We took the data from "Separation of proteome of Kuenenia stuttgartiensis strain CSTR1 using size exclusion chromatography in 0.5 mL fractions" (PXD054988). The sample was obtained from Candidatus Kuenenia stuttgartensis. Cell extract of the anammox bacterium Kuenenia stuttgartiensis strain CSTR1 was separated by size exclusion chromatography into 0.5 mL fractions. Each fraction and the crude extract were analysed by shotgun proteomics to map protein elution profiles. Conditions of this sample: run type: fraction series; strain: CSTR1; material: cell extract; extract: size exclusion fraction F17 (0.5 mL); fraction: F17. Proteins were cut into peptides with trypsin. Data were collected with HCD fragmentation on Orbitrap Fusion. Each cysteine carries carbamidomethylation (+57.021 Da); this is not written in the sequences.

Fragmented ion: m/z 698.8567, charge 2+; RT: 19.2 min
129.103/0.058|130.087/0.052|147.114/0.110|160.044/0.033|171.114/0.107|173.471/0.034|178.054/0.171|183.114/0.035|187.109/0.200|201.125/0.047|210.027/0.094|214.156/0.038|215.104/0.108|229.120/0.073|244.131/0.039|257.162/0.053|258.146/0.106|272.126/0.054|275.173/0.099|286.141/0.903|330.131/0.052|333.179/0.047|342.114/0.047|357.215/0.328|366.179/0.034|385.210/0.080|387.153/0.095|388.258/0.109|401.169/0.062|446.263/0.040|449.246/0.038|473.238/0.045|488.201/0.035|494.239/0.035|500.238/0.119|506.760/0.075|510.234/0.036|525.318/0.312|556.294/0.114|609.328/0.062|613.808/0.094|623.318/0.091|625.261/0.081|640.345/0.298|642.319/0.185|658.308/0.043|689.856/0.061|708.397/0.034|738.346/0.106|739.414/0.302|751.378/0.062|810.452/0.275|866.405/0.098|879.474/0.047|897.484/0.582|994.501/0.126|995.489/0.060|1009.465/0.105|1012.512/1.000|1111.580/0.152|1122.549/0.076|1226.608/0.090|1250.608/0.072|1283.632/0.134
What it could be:
1) LGDVDSAVDHLQK (prob. 99%)
Modifications: none
Intensity explained: 84%
Cleavages seen: 12 of 12
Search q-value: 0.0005
Annotation:
  129.10 y1-18
  130.09 y1-17
  147.11 y1
  171.11 b2
  187.11 internal-DV-28
  215.10 internal-DV
  257.16 y2-18
  258.15 a3
  272.13 internal-GDV
  275.17 y2
  286.14 b3
  330.13 internal-DVD
  357.22 a4
  366.18 internal-DHL
  385.21 b4
  387.15 internal-GDVD
  388.26 y3
  449.25 y8^2+
  494.24 internal-DHLQ
  500.24 b5
  506.76 y9^2+
  525.32 y4
  556.29 y10^2+
  613.81 y11^2+
  623.32 y5-17
  640.35 y5
  642.32 y12^2+
  658.31 b7
  689.86 parent-18^2+
  739.41 y6
  810.45 y7
  879.47 y8-18
  897.48 y8
  994.50 y9-18
  995.49 y9-17
  1009.47 b10
  1012.51 y9
  1111.58 y10
  1122.55 b11
  1226.61 y11
  1250.61 b12
  1283.63 y12